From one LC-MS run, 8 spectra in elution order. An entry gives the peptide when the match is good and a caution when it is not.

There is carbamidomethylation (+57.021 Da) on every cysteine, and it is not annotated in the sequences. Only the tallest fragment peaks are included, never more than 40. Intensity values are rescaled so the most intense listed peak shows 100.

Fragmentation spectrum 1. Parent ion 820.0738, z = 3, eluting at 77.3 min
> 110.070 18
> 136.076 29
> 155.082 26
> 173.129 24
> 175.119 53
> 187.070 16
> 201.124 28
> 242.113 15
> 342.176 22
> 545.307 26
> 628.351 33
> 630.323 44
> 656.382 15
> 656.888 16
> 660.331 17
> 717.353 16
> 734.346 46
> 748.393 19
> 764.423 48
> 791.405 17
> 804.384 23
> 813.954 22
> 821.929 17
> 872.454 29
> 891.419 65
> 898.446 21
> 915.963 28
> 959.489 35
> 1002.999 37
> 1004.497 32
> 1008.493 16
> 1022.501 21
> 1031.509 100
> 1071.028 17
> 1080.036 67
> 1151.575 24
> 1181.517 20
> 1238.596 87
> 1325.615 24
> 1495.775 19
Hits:
* ADLPGSSSTFTK(me2)SFISSSPSSPSR, probability 0.90
PTMs: dimethylation on K12
Precursor error: -1.1 ppm
Intensity explained: 70%
Cleavages seen: 17 of 23
Observed mass: 2457.200 Da
Order taken from the database: A1-D2, T11-K12, P19-S23
Identified fragments:
> 110.070 18 "?"
> 136.076 29 "?"
> 155.082 26 "int. PG"
> 173.129 24 "int. IS-CO"
> 175.119 53 "y1"
> 187.070 16 "b2"
> 201.124 28 "int. IS"
> 242.113 15 "int. PGS"
> 342.176 22 "y3-NH3"
> 545.307 26 "?"
> 628.351 33 "?"
> 630.323 44 "y6"
> 656.382 15 "?"
> 656.888 16 "?"
> 660.331 17 "?"
> 717.353 16 "y7"
> 734.346 46 "?"
> 748.393 19 "y14 2+"
> 764.423 48 "?"
> 791.405 17 "?"
> 804.384 23 "y8"
> 813.954 22 "?"
> 821.929 17 "y15 2+"
> 872.454 29 "y16 2+"
> 891.419 65 "y9"
> 898.446 21 "?"
> 915.963 28 "y17 2+"
> 959.489 35 "y18 2+"
> 1002.999 37 "y19 2+"
> 1004.497 32 "y10"
> 1008.493 16 "?"
> 1022.501 21 "y20-H2O 2+"
> 1031.509 100 "y20 2+"
> 1071.028 17 "y21-H2O 2+"
> 1080.036 67 "y21 2+"
> 1151.575 24 "y11"
> 1181.517 20 "?"
> 1238.596 87 "y12"
> 1325.615 24 "?"
> 1495.775 19 "y14"

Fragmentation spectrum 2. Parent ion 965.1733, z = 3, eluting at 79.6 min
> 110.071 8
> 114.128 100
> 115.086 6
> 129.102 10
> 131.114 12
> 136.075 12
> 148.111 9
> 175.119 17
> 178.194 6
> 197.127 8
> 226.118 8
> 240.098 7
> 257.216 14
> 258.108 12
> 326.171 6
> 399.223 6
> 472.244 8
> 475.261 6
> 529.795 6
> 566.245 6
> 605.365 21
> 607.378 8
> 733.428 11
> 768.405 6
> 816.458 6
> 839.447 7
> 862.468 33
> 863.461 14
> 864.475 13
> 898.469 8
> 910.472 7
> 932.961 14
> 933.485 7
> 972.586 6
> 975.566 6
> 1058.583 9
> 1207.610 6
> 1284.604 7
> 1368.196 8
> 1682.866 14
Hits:
* (me2)-IQEITEQLDITTSEYEK(me2)EK(me2)LNER, probability 0.40
Observed mass: 2892.498 Da
Identified fragments:
> 110.071 8 "?"
> 114.128 100 "a1"
> 115.086 6 "?"
> 129.102 10 "?"
> 131.114 12 "?"
> 136.075 12 "Imm-Y"
> 148.111 9 "?"
> 175.119 17 "y1"
> 178.194 6 "?"
> 197.127 8 "?"
> 226.118 8 "?"
> 240.098 7 "?"
> 257.216 14 "?"
> 258.108 12 "?"
> 326.171 6 "?"
> 399.223 6 "b3"
> 472.244 8 "int. QEIT"
> 475.261 6 "?"
> 529.795 6 "?"
> 566.245 6 "?"
> 605.365 21 "?"
> 607.378 8 "?"
> 733.428 11 "?"
> 768.405 6 "?"
> 816.458 6 "y6"
> 839.447 7 "?"
> 862.468 33 "?"
> 863.461 14 "?"
> 864.475 13 "?"
> 898.469 8 "y14 2+"
> 910.472 7 "?"
> 932.961 14 "?"
> 933.485 7 "?"
> 972.586 6 "y7"
> 975.566 6 "?"
> 1058.583 9 "?"
> 1207.610 6 "?"
> 1284.604 7 "?"
> 1368.196 8 "y22-NH3 2+"
> 1682.866 14 "y13"

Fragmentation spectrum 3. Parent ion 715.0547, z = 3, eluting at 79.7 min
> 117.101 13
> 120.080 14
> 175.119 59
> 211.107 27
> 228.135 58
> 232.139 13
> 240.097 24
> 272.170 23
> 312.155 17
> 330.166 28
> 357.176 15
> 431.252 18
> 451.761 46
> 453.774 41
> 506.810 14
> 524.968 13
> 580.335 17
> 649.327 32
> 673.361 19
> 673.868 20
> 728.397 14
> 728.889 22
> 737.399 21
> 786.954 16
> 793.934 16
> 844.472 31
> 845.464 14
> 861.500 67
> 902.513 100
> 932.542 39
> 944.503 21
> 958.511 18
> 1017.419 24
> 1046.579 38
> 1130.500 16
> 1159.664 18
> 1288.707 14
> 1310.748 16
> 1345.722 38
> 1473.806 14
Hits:
* VQLDTIQGELNAPTQFK(me2)GR, probability 0.80
Observed mass: 2142.142 Da
Identified fragments:
> 117.101 13 "?"
> 120.080 14 "Imm-F"
> 175.119 59 "y1"
> 211.107 27 "b2-NH3"
> 228.135 58 "b2"
> 232.139 13 "y2"
> 240.097 24 "?"
> 272.170 23 "?"
> 312.155 17 "int. LDT-H2O"
> 330.166 28 "int. LDT"
> 357.176 15 "int. QLD"
> 431.252 18 "y7 2+"
> 451.761 46 "?"
> 453.774 41 "?"
> 506.810 14 "?"
> 524.968 13 "?"
> 580.335 17 "y10 2+"
> 649.327 32 "?"
> 673.361 19 "y12 2+"
> 673.868 20 "y12 2+ 13C"
> 728.397 14 "y13-H2O 2+"
> 728.889 22 "y13-NH3 2+"
> 737.399 21 "y13 2+"
> 786.954 16 "?"
> 793.934 16 "y14 2+"
> 844.472 31 "y15 2+"
> 845.464 14 "?"
> 861.500 67 "y7"
> 902.513 100 "?"
> 932.542 39 "y8"
> 944.503 21 "?"
> 958.511 18 "y17 2+"
> 1017.419 24 "?"
> 1046.579 38 "y9"
> 1130.500 16 "?"
> 1159.664 18 "y10"
> 1288.707 14 "y11"
> 1310.748 16 "?"
> 1345.722 38 "y12"
> 1473.806 14 "y13"

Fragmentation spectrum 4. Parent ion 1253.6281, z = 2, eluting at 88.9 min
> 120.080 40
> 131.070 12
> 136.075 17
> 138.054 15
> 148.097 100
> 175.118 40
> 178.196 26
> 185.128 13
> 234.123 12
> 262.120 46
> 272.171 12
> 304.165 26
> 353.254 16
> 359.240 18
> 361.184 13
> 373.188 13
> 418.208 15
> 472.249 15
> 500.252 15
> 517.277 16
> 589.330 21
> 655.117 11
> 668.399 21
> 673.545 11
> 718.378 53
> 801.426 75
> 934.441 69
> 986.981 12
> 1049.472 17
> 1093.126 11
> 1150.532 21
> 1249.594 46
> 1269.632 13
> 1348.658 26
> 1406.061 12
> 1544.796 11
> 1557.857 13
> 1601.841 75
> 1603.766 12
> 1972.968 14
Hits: unidentified
Observed mass: 2505.242 Da

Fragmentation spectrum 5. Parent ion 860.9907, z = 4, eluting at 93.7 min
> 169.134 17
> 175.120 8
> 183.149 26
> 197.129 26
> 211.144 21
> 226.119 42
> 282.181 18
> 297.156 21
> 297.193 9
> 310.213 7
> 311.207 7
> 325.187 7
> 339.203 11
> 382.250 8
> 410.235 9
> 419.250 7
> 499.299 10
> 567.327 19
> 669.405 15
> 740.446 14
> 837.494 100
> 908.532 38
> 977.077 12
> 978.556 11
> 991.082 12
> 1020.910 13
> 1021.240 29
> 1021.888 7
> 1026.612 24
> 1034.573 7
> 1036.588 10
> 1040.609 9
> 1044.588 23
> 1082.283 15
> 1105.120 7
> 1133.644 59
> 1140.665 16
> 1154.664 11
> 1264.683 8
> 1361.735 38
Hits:
* VPLAGAAGGPGIGR(me2)AAGR(me2)GIPAGVPMPQAPAGLAGPVR, probability 0.30
Observed mass: 3439.934 Da
Identified fragments:
> 169.134 17 "a2"
> 175.120 8 "y1"
> 183.149 26 "int. PL-CO"
> 197.129 26 "b2"
> 211.144 21 "int. PL"
> 226.119 42 "int. PQ"
> 282.181 18 "int. PLA"
> 297.156 21 "int. PQA"
> 297.193 9 "?"
> 310.213 7 "b3"
> 311.207 7 "?"
> 325.187 7 "int. GPGI"
> 339.203 11 "int. PLAG"
> 382.250 8 "?"
> 410.235 9 "?"
> 419.250 7 "y9 2+"
> 499.299 10 "y5"
> 567.327 19 "y12 2+"
> 669.405 15 "y7"
> 740.446 14 "y8"
> 837.494 100 "y9"
> 908.532 38 "y10"
> 977.077 12 "?"
> 978.556 11 "?"
> 991.082 12 "b23 2+"
> 1020.910 13 "y34 3+"
> 1021.240 29 "y34 3+ 13C"
> 1021.888 7 "?"
> 1026.612 24 "?"
> 1034.573 7 "?"
> 1036.588 10 "y11"
> 1040.609 9 "b24 2+"
> 1044.588 23 "y35 3+"
> 1082.283 15 "y36 3+"
> 1105.120 7 "?"
> 1133.644 59 "y12"
> 1140.665 16 "?"
> 1154.664 11 "b26 2+"
> 1264.683 8 "y13"
> 1361.735 38 "y14"

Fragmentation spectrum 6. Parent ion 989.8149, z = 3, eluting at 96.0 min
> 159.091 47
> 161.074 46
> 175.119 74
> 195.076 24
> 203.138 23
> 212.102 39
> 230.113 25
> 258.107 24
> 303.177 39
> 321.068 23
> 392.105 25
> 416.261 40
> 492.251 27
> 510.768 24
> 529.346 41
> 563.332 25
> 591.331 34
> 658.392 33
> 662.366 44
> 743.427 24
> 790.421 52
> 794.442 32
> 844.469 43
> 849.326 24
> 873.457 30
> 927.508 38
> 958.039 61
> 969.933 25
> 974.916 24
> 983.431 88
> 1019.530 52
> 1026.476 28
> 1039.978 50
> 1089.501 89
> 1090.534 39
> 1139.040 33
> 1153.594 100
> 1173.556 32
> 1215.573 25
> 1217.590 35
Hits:
* CCAADDK(me2)EACFAVEGPK(me2)LVVSTQTALA, probability 0.35
Observed mass: 2966.423 Da
Identified fragments:
> 159.091 47 "?"
> 161.074 46 "?"
> 175.119 74 "?"
> 195.076 24 "?"
> 203.138 23 "y2"
> 212.102 39 "?"
> 230.113 25 "?"
> 258.107 24 "int. AAD"
> 303.177 39 "?"
> 321.068 23 "b2"
> 392.105 25 "b3"
> 416.261 40 "?"
> 492.251 27 "?"
> 510.768 24 "?"
> 529.346 41 "?"
> 563.332 25 "?"
> 591.331 34 "?"
> 658.392 33 "?"
> 662.366 44 "?"
> 743.427 24 "?"
> 790.421 52 "y8"
> 794.442 32 "?"
> 844.469 43 "?"
> 849.326 24 "b7"
> 873.457 30 "?"
> 927.508 38 "?"
> 958.039 61 "?"
> 969.933 25 "?"
> 974.916 24 "b17-NH3 2+"
> 983.431 88 "b17 2+"
> 1019.530 52 "?"
> 1026.476 28 "?"
> 1039.978 50 "b18 2+"
> 1089.501 89 "b19 2+"
> 1090.534 39 "?"
> 1139.040 33 "b20 2+"
> 1153.594 100 "?"
> 1173.556 32 "b21-H2O 2+"
> 1215.573 25 "?"
> 1217.590 35 "?"

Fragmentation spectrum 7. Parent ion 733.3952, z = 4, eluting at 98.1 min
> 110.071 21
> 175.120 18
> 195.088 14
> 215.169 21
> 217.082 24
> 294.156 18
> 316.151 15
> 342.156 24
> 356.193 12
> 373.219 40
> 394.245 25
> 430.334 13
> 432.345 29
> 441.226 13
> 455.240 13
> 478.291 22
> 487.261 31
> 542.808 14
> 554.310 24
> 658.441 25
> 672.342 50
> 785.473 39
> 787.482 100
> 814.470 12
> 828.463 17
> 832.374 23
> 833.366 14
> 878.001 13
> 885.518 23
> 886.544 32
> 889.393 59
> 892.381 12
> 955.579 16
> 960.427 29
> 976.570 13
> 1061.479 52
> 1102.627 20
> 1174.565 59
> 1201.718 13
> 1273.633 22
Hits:
* (me2+4)-AK(me2+4)VAPEEVSEVIFGHVLTAGCGQNPTR, probability 0.40
Observed mass: 2929.552 Da
Identified fragments:
> 110.071 21 "Imm-H"
> 175.120 18 "y1"
> 195.088 14 "int. GH"
> 215.169 21 "?"
> 217.082 24 "int. SE"
> 294.156 18 "int. GHV"
> 316.151 15 "int. EVS"
> 342.156 24 "int. FGH"
> 356.193 12 "y3-NH3"
> 373.219 40 "y3"
> 394.245 25 "?"
> 430.334 13 "?"
> 432.345 29 "?"
> 441.226 13 "int. FGHV"
> 455.240 13 "int. IFGH"
> 478.291 22 "?"
> 487.261 31 "y4"
> 542.808 14 "?"
> 554.310 24 "?"
> 658.441 25 "?"
> 672.342 50 "y6"
> 785.473 39 "?"
> 787.482 100 "?"
> 814.470 12 "?"
> 828.463 17 "?"
> 832.374 23 "y7"
> 833.366 14 "?"
> 878.001 13 "?"
> 885.518 23 "?"
> 886.544 32 "?"
> 889.393 59 "y8"
> 892.381 12 "?"
> 955.579 16 "?"
> 960.427 29 "y9"
> 976.570 13 "?"
> 1061.479 52 "y10"
> 1102.627 20 "?"
> 1174.565 59 "y11"
> 1201.718 13 "?"
> 1273.633 22 "y12"

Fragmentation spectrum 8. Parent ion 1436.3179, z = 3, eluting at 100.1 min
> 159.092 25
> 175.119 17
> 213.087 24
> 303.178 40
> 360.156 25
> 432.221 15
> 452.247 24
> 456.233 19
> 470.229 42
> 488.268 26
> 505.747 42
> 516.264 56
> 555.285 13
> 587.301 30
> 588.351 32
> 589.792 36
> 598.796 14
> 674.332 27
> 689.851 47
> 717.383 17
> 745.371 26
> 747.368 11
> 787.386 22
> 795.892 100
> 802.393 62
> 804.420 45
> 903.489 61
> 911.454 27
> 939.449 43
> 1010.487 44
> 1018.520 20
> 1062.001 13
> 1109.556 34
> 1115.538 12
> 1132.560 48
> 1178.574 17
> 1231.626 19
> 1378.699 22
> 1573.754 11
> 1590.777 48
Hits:
* (me2)-M(ox)WK(me2)ASAGHAVSITQDDGGADDWETDPDFVNDVSEK(me2)EQR, probability 0.40
Observed mass: 4305.932 Da
Identified fragments:
> 159.092 25 "Imm-W"
> 175.119 17 "y1"
> 213.087 24 "int. DP"
> 303.178 40 "y2"
> 360.156 25 "int. PDF"
> 432.221 15 "y3"
> 452.247 24 "y7 2+"
> 456.233 19 "?"
> 470.229 42 "?"
> 488.268 26 "?"
> 505.747 42 "?"
> 516.264 56 "?"
> 555.285 13 "?"
> 587.301 30 "?"
> 588.351 32 "y4"
> 589.792 36 "?"
> 598.796 14 "?"
> 674.332 27 "?"
> 689.851 47 "y11 2+"
> 717.383 17 "y5"
> 745.371 26 "?"
> 747.368 11 "y12 2+"
> 787.386 22 "b7-NH3"
> 795.892 100 "y13 2+"
> 802.393 62 "?"
> 804.420 45 "?"
> 903.489 61 "y7"
> 911.454 27 "?"
> 939.449 43 "?"
> 1010.487 44 "?"
> 1018.520 20 "y8"
> 1062.001 13 "?"
> 1109.556 34 "?"
> 1115.538 12 "y9-NH3"
> 1132.560 48 "y9"
> 1178.574 17 "?"
> 1231.626 19 "y10"
> 1378.699 22 "y11"
> 1573.754 11 "y13-NH3"
> 1590.777 48 "y13"

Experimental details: This sample is of Mus musculus origin. The study asks which neuronal proteins are proteolytically processed during glutamate-induced excitotoxicity, using N-terminomics (TAILS) on cultured mouse cortical neurons. Untreated neurons and neurons treated with 100 µM glutamate, with or without 20 µM calpeptin, for 30 or 240 min were differentially dimethyl-labelled and combined 1:1, in three biological replicates. These runs appear to be fractions of a calpeptin plus glutamate, 240 min, replicate 3 mix. Digested with trypsin. How were the spectra acquired? On LTQ Orbitrap, using HCD.